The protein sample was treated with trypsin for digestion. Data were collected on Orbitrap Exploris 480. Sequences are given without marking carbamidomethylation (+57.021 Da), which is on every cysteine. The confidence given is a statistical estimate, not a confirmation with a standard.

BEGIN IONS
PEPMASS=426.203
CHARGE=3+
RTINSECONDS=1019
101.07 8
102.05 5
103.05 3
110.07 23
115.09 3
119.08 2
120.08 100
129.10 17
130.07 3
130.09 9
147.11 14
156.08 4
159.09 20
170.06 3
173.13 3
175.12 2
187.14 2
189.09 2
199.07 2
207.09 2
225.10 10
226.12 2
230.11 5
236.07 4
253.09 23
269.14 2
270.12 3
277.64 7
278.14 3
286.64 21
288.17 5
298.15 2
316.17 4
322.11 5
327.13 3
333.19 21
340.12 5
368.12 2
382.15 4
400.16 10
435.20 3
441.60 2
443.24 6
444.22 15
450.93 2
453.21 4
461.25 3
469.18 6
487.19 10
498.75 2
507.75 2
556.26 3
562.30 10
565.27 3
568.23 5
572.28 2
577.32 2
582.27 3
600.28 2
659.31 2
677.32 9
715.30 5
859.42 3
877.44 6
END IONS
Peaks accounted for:
* 147.11 = y(1)
* 333.19 = y(2)
* 461.25 = y(3)
* 562.30 = y(4)
* 677.32 = y(5)
* 877.44 = y(7)
* 507.75 = y(8) 2+
* 565.27 = y(9) 2+
* 400.16 = b(3)
* 487.19 = b(4)
* 600.28 = b(5)
* 715.30 = b(6)
* 129.10 = y(1)-H2O
* 130.09 = y(1)-NH3
* 316.17 = y(2)-NH3
* 443.24 = y(3)-H2O
* 444.22 = y(3)-NH3
* 659.31 = y(5)-H2O
* 859.42 = y(7)-H2O
* 498.75 = y(8)-H2O 2+
* 556.26 = y(9)-H2O 2+
* 382.15 = b(3)-H2O
* 469.18 = b(4)-H2O
* 582.27 = b(5)-H2O
* 572.28 = a(5)
* 207.09 = int(HS-H2O)
* 225.10 = int(HS)
* 230.11 = int(TQ)
* 253.09 = int(DH)
* 322.11 = int(DHS-H2O)
* 340.12 = int(DHS)
* 453.21 = int(DHSL)
* 101.07 = immonium Q
* 110.07 = immonium H
* 120.08 = immonium F
* 159.09 = immonium W
Shortlist: {"FDHSLDTQWK": "secure"}
Explained intensity: 79%
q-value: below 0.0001
Stretches of unproven order: none